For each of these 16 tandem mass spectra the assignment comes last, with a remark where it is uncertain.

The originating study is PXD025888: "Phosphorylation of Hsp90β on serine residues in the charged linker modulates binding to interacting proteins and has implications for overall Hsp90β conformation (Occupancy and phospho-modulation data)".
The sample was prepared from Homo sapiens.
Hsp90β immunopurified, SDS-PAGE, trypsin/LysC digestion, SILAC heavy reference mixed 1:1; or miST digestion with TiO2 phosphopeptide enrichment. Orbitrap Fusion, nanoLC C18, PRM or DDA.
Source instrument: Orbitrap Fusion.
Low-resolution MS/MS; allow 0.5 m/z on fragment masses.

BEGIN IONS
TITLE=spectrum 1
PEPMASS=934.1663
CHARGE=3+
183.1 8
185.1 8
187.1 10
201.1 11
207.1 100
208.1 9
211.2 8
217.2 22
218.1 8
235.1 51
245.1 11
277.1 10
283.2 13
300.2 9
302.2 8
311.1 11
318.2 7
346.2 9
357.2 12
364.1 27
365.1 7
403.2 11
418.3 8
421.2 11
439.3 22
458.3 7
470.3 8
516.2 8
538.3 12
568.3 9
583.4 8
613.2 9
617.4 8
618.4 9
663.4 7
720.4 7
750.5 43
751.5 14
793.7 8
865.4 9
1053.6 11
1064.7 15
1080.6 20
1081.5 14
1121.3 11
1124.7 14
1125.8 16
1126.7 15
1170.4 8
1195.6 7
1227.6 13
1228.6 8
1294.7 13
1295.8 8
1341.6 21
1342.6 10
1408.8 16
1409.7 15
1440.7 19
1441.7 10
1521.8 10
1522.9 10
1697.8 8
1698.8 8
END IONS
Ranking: no confident match

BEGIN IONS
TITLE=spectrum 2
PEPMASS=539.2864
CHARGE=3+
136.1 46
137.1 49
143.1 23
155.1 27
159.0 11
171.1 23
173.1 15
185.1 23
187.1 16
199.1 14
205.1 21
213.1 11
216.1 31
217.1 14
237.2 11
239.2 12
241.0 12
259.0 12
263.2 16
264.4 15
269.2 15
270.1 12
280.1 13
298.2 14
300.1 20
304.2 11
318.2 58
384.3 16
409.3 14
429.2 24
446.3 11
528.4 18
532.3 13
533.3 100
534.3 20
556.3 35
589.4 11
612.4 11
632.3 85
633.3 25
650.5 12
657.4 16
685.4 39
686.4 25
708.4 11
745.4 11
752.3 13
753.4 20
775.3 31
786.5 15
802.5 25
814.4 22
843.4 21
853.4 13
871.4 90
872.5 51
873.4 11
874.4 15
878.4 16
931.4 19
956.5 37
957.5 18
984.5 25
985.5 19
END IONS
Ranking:
1) LR[Label:13C(6)15N(4)]EFEEGLVSQYK[Label:13C(6)15N(2)]: firm, 99%
Interpreted peaks:
155.1 → y1+
318.2 → y2+
446.3 → y3+
533.3 → y4+
632.3 → y5+
745.4 → y6+
802.5 → y7+
931.4 → y8+
280.1 → b2+
409.3 → b3+
205.1 → b3++
556.3 → b4+
685.4 → b5+
814.4 → b6+
871.4 → b7+
984.5 → b8+
137.1 → y1-H2O+
429.2 → y3-NH3+
263.2 → b2-NH3+
528.4 → a4+
657.4 → a5+
136.1 → imm. Y
534.3 → y4+ isotope
633.3 → y5+ isotope
872.5 → b7+ isotope
985.5 → b8+ isotope

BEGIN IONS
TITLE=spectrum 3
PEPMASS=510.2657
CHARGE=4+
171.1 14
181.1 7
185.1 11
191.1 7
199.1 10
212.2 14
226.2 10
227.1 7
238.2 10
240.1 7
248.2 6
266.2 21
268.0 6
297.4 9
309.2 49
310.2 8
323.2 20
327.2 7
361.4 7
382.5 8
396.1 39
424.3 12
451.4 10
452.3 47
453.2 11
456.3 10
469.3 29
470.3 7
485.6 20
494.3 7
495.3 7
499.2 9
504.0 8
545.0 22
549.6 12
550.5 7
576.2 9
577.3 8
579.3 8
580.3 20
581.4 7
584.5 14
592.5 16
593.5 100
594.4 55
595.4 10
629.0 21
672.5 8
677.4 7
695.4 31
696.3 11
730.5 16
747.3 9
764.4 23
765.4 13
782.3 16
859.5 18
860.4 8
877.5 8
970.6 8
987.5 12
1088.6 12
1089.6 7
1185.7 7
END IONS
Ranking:
1) R[Label:13C(6)15N(4)]VGEQDSAPTQEK[Label:13C(6)15N(2)]PTSPGK[Label:13C(6)15N(2)]: firm, 99%
Interpreted peaks:
212.2 → y2+
309.2 → y3+
594.4 → y6+
730.5 → y7+
859.5 → y8+
987.5 → y9+
494.3 → y9++
1088.6 → y10+
545.0 → y10++
1185.7 → y11+
593.5 → y11++
672.5 → y13++
266.2 → b2+
323.2 → b3+
452.3 → b4+
580.3 → b5+
695.4 → b6+
782.3 → b7+
970.6 → y9-NH3+
584.5 → y11-H2O++
248.2 → b2-H2O+
677.4 → b6-H2O+
764.4 → b7-H2O+
238.2 → a2+
424.3 → a4+
396.1 → y4+ or y11+++
629.0 → y12++ or b18+++
453.2 → b4+ isotope
595.4 → y6+ isotope
696.3 → b6+ isotope
860.4 → y8+ isotope
1089.6 → y10+ isotope

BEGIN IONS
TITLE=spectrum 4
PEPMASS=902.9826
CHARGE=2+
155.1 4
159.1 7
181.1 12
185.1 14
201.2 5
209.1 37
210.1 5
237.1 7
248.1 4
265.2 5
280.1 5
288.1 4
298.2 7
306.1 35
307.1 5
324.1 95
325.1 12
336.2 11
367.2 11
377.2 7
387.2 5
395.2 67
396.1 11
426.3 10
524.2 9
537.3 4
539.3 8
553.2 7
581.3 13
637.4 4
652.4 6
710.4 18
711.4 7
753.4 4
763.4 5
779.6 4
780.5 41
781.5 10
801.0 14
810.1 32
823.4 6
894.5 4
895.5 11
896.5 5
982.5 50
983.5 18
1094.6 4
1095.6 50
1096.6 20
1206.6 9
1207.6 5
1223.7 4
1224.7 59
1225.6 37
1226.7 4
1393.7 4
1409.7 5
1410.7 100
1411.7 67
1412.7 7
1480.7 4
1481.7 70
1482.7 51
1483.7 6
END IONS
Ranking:
1) SVHAWEISDQLLQIR[Label:13C(6)15N(4)]: firm, 99%
Interpreted peaks:
185.1 → y1+
298.2 → y2+
426.3 → y3+
539.3 → y4+
652.4 → y5+
780.5 → y6+
895.5 → y7+
982.5 → y8+
1095.6 → y9+
1224.7 → y10+
1410.7 → y11+
1481.7 → y12+
810.1 → y13++
324.1 → b3+
395.2 → b4+
581.3 → b5+
710.4 → b6+
823.4 → b7+
280.1 → y2-H2O+
763.4 → y6-NH3+
1206.6 → y10-H2O+
1393.7 → y11-NH3+
801.0 → y13-H2O++
306.1 → b3-H2O+
377.2 → b4-H2O+
367.2 → a4+
553.2 → a5+
396.1 → b4+ isotope
711.4 → b6+ isotope
781.5 → y6+ isotope
896.5 → y7+ isotope
983.5 → y8+ isotope
1096.6 → y9+ isotope
1225.6 → y10+ isotope
1411.7 → y11+ isotope
1482.7 → y12+ isotope

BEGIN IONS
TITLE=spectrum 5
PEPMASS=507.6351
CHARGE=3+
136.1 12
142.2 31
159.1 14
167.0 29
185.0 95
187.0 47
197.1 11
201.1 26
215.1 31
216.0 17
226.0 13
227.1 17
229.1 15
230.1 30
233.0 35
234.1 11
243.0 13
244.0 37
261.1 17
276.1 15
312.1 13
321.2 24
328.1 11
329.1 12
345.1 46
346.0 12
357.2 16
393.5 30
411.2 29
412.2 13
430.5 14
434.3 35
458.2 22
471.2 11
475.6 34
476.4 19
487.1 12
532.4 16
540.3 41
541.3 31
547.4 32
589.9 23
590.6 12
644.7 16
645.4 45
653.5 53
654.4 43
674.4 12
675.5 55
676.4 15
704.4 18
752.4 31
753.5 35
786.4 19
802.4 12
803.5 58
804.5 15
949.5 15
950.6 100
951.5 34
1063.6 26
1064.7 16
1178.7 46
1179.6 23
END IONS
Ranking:
1) ITQDIFQQLLK[Label:13C(6)15N(2)]R[Label:13C(6)15N(4)]: firm, 99%
Interpreted peaks:
185.0 → y1+
321.2 → y2+
434.3 → y3+
547.4 → y4+
675.5 → y5+
803.5 → y6+
950.6 → y7+
475.6 → y7++
1063.6 → y8+
532.4 → y8++
1178.7 → y9+
589.9 → y9++
704.4 → y11++
215.1 → b2+
458.2 → b4+
167.0 → y1-H2O+
786.4 → y6-NH3+
197.1 → b2-H2O+
187.0 → a2+
676.4 → y5+ isotope
804.5 → y6+ isotope
951.5 → y7+ isotope
1064.7 → y8+ isotope
1179.6 → y9+ isotope

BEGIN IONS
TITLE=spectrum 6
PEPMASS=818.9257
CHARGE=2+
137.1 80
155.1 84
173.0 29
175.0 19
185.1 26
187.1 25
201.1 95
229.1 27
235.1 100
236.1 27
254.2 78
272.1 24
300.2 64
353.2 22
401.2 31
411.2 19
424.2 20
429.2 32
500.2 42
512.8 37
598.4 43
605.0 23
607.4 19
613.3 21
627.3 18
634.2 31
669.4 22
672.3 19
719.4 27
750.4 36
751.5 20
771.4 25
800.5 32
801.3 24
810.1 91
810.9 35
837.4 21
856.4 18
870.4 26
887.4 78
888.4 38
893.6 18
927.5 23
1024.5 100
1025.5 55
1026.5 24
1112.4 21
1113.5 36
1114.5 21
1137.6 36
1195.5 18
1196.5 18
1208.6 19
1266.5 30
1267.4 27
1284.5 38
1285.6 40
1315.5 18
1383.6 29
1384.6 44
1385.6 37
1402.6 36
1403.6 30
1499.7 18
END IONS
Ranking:
1) AEVEALHSSGMTAVVK[Label:13C(6)15N(2)]: firm, 99%
Interpreted peaks:
155.1 → y1+
254.2 → y2+
353.2 → y3+
424.2 → y4+
800.5 → y8+
887.4 → y9+
1024.5 → y10+
512.8 → y10++
1137.6 → y11+
1208.6 → y12+
605.0 → y12++
669.4 → y13++
719.4 → y14++
201.1 → b2+
300.2 → b3+
429.2 → b4+
500.2 → b5+
613.3 → b6+
750.4 → b7+
837.4 → b8+
1112.4 → b11+
607.4 → b12++
1284.5 → b13+
1383.6 → b14+
137.1 → y1-H2O+
870.4 → y9-NH3+
411.2 → b4-H2O+
1195.5 → b12-H2O+
1266.5 → b13-H2O+
173.0 → a2+
272.1 → a3+
810.1 → precursor-H2O++
751.5 → b7+ isotope
888.4 → y9+ isotope
1025.5 → y10+ isotope
1267.4 → b13-H2O+ isotope

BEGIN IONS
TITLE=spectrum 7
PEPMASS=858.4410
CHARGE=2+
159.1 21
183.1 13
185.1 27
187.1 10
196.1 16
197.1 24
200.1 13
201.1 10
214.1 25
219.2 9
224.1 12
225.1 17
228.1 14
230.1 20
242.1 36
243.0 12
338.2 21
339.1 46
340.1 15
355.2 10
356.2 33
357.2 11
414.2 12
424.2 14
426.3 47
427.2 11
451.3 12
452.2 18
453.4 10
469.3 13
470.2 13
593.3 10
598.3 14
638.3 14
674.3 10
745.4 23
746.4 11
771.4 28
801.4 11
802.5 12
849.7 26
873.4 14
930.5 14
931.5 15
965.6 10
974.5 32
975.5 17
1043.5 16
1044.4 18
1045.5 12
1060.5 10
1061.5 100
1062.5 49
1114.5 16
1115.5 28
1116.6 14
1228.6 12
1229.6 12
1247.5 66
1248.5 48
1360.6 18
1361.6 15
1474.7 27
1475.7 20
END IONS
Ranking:
1) QLNLWSTQFGDAGLR[Label:13C(6)15N(4)]: firm, 99%
Interpreted peaks:
185.1 → y1+
355.2 → y3+
426.3 → y4+
598.3 → y6+
745.4 → y7+
873.4 → y8+
974.5 → y9+
1061.5 → y10+
1247.5 → y11+
1360.6 → y12+
1474.7 → y13+
242.1 → b2+
356.2 → b3+
469.3 → b4+
1043.5 → y10-H2O+
1044.4 → y10-NH3+
224.1 → b2-H2O+
225.1 → b2-NH3+
339.1 → b3-NH3+
451.3 → b4-H2O+
452.2 → b4-NH3+
638.3 → b5-NH3+
214.1 → a2+
338.2 → y3-NH3+ or b3-H2O+
849.7 → precursor-H2O++
159.1 → imm. W
357.2 → b3+ isotope
427.2 → y4+ isotope
746.4 → y7+ isotope
975.5 → y9+ isotope
1045.5 → y10-NH3+ isotope
1062.5 → y10+ isotope
1248.5 → y11+ isotope
1475.7 → y13+ isotope

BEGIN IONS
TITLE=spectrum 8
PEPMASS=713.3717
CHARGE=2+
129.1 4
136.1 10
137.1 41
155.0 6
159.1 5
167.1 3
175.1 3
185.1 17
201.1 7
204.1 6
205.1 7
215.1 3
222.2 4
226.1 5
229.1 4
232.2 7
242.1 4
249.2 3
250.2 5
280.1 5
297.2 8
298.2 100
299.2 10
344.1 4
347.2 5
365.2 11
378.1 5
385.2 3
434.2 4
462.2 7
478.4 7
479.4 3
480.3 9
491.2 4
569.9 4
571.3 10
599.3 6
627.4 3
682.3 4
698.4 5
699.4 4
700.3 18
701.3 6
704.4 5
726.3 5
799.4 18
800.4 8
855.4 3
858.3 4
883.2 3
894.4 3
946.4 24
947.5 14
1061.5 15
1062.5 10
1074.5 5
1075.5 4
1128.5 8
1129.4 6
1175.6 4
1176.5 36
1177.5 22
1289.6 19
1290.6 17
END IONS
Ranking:
1) K[Label:13C(6)15N(2)]LDDFVETGDIR[Label:13C(6)15N(4)]: firm, 99%
Interpreted peaks:
185.1 → y1+
298.2 → y2+
571.3 → y5+
700.3 → y6+
799.4 → y7+
946.4 → y8+
1061.5 → y9+
1176.5 → y10+
1289.6 → y11+
250.2 → b2+
365.2 → b3+
480.3 → b4+
627.4 → b5+
726.3 → b6+
855.4 → b7+
1128.5 → b10+
167.1 → y1-H2O+
280.1 → y2-H2O+
682.3 → y6-H2O+
232.2 → b2-H2O+
347.2 → b3-H2O+
462.2 → b4-H2O+
222.2 → a2+
599.3 → a5+
698.4 → a6+
704.4 → precursor-H2O++
701.3 → y6+ isotope
800.4 → y7+ isotope
947.5 → y8+ isotope
1062.5 → y9+ isotope
1129.4 → b10+ isotope
1177.5 → y10+ isotope
1290.6 → y11+ isotope

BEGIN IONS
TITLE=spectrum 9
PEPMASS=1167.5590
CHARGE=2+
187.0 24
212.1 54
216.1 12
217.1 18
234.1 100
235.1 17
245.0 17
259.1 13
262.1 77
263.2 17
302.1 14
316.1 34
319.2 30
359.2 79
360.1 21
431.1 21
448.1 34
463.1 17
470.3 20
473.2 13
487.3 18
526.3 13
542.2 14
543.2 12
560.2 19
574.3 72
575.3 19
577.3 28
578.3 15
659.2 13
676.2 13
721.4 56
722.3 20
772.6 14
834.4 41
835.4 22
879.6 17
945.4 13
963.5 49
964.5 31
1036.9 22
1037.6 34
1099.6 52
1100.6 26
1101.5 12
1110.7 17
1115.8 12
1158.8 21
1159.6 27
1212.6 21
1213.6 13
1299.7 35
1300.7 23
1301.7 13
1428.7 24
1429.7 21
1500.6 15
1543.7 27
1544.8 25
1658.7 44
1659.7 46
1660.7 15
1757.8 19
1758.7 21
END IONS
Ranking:
1) NFGEEVDDESLK[Label:13C(6)15N(2)]ELFSQFGK[Label:13C(6)15N(2)]: firm, 99%
Interpreted peaks:
212.1 → y2+
359.2 → y3+
487.3 → y4+
574.3 → y5+
721.4 → y6+
834.4 → y7+
963.5 → y8+
1099.6 → y9+
1212.6 → y10+
1299.7 → y11+
1428.7 → y12+
1543.7 → y13+
772.6 → y13++
1658.7 → y14+
1757.8 → y15+
879.6 → y15++
1110.7 → y19++
262.1 → b2+
319.2 → b3+
448.1 → b4+
577.3 → b5+
676.2 → b6+
1500.6 → b13+
470.3 → y4-NH3+
945.4 → y8-H2O+
245.0 → b2-NH3+
302.1 → b3-NH3+
431.1 → b4-NH3+
560.2 → b5-NH3+
659.2 → b6-NH3+
234.1 → a2+
1158.8 → precursor-H2O++
360.1 → y3+ isotope
575.3 → y5+ isotope
722.3 → y6+ isotope
835.4 → y7+ isotope
964.5 → y8+ isotope
1100.6 → y9+ isotope
1213.6 → y10+ isotope
1300.7 → y11+ isotope
1429.7 → y12+ isotope
1544.8 → y13+ isotope
1659.7 → y14+ isotope
1758.7 → y15+ isotope

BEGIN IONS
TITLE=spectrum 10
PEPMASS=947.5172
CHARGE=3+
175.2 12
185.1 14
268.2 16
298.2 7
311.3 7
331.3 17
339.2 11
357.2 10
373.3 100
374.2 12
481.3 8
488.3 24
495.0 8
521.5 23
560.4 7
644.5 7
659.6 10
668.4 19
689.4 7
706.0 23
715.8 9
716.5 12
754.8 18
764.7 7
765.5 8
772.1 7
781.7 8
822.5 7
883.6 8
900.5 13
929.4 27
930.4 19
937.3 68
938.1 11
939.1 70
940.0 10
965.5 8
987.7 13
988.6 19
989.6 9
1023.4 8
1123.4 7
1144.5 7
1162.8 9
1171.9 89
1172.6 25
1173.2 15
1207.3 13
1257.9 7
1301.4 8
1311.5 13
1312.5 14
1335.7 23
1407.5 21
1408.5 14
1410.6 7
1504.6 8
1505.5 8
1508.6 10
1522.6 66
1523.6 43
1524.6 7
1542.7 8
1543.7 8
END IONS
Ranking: no reliable match

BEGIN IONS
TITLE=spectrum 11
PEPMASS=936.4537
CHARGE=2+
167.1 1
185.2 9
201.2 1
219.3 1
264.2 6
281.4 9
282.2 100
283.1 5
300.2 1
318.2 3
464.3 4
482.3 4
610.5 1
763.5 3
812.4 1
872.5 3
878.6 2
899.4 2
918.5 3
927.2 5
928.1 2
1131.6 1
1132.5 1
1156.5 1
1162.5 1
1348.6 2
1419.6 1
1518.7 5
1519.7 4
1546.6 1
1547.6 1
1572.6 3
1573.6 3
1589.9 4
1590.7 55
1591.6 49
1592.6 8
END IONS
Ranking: no confident match

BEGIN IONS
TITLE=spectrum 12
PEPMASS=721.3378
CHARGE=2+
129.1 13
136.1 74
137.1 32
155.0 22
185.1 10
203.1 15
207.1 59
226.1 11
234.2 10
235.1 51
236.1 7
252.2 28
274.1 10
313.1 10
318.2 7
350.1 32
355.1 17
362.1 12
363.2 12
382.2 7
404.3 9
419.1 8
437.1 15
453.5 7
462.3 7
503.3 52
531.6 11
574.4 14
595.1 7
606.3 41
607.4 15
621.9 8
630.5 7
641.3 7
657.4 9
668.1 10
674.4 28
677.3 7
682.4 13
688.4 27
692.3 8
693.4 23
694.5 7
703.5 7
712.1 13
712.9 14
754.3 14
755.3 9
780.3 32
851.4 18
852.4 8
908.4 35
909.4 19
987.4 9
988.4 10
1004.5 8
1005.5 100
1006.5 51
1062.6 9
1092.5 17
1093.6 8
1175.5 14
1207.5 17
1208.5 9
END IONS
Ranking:
1) YADSPGASSPEQPK[Label:13C(6)15N(2)]: firm, 99%
Interpreted peaks:
155.0 → y1+
252.2 → y2+
606.3 → y5+
693.4 → y6+
780.3 → y7+
851.4 → y8+
908.4 → y9+
1005.5 → y10+
503.3 → y10++
1092.5 → y11+
1207.5 → y12+
235.1 → b2+
350.1 → b3+
437.1 → b4+
234.2 → y2-H2O+
362.1 → y3-H2O+
363.2 → y3-NH3+
987.4 → y10-H2O+
988.4 → y10-NH3+
419.1 → b4-H2O+
207.1 → a2+
712.1 → precursor-H2O++
607.4 → y5+ isotope
694.5 → y6+ isotope
852.4 → y8+ isotope
909.4 → y9+ isotope
1006.5 → y10+ isotope
1093.6 → y11+ isotope
1208.5 → y12+ isotope

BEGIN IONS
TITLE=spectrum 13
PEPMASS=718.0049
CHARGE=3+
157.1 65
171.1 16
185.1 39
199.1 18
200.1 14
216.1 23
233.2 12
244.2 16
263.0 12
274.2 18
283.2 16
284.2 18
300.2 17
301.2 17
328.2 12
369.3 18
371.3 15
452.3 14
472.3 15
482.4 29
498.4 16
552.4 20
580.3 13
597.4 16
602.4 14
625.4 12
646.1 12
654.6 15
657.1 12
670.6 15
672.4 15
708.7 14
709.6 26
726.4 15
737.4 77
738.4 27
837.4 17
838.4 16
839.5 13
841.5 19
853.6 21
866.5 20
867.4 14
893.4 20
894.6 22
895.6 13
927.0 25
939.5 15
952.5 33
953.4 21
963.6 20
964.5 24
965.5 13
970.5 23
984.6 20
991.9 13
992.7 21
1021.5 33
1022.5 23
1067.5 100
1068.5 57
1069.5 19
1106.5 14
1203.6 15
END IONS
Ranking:
1) ALDM[Oxidation]SYDHK[Label:13C(6)15N(2)]PEDEVELAR[Label:13C(6)15N(4)]: firm, 99%
Interpreted peaks:
369.3 → y3+
498.4 → y4+
597.4 → y5+
726.4 → y6+
841.5 → y7+
970.5 → y8+
1067.5 → y9+
1203.6 → y10+
602.4 → y10++
853.6 → y14++
927.0 → y15++
300.2 → b3+
580.3 → y5-NH3+
952.5 → y8-H2O+
157.1 → a2+
185.1 → y1+ or b2+
984.6 → y16++ or b17++
1068.5 → y9+ isotope

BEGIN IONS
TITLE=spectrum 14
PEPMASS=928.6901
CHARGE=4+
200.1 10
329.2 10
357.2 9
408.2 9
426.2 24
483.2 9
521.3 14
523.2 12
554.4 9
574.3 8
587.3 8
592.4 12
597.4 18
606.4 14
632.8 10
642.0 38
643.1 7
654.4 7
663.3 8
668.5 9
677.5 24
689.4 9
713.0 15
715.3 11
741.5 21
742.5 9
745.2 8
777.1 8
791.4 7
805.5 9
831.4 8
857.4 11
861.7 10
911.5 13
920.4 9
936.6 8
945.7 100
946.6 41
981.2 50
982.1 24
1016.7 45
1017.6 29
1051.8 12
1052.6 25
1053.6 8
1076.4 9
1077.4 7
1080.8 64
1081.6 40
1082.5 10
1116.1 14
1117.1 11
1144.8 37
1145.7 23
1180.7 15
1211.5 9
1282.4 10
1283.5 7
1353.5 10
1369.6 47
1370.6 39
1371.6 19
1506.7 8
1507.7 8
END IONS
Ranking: no reliable match

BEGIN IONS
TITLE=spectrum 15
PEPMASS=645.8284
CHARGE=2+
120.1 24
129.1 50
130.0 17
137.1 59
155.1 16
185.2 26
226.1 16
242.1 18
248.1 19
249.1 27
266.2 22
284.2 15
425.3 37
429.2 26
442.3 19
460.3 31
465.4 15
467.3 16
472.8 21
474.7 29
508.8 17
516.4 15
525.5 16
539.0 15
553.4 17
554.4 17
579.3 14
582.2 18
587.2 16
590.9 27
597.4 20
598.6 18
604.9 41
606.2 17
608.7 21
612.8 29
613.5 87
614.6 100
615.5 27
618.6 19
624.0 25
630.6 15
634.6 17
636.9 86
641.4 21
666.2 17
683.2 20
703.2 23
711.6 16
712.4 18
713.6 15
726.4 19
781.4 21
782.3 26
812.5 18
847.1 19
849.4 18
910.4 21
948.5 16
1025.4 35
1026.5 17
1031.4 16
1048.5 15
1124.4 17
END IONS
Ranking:
1) VR[Label:13C(6)15N(4)]DEMAHVTGR[Label:13C(6)15N(4)]: firm, 99%
Interpreted peaks:
185.2 → y1+
242.1 → y2+
442.3 → y4+
579.3 → y5+
781.4 → y7+
910.4 → y8+
1025.4 → y9+
266.2 → b2+
641.4 → b5+
712.4 → b6+
849.4 → b7+
948.5 → b8+
248.1 → b2-H2O+
249.1 → b2-NH3+
1031.4 → b9-H2O+
425.3 → b7++ or y4-NH3+
636.9 → precursor-H2O++
1026.5 → y9+ isotope

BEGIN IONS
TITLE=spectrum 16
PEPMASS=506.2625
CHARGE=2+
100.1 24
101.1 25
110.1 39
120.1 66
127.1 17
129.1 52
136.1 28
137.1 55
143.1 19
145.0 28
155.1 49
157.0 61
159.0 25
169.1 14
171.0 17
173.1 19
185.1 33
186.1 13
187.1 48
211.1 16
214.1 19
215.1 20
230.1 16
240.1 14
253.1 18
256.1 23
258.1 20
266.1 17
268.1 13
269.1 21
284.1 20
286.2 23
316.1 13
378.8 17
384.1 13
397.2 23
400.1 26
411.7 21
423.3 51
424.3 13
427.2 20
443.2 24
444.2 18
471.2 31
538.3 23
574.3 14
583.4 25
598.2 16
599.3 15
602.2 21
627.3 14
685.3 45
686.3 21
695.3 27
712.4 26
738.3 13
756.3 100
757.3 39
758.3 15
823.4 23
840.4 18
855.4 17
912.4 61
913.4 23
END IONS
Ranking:
1) VGVAFDHMK[Label:13C(6)15N(2)]: firm, 99%
Interpreted peaks:
155.1 → y1+
286.2 → y2+
423.3 → y3+
538.3 → y4+
685.3 → y5+
756.3 → y6+
378.8 → y6++
855.4 → y7+
912.4 → y8+
157.0 → b2+
256.1 → b3+
137.1 → y1-H2O+
268.1 → y2-H2O+
269.1 → y2-NH3+
738.3 → y6-H2O+
129.1 → a2+
110.1 → imm. H
120.1 → imm. F
424.3 → y3+ isotope
686.3 → y5+ isotope
757.3 → y6+ isotope
913.4 → y8+ isotope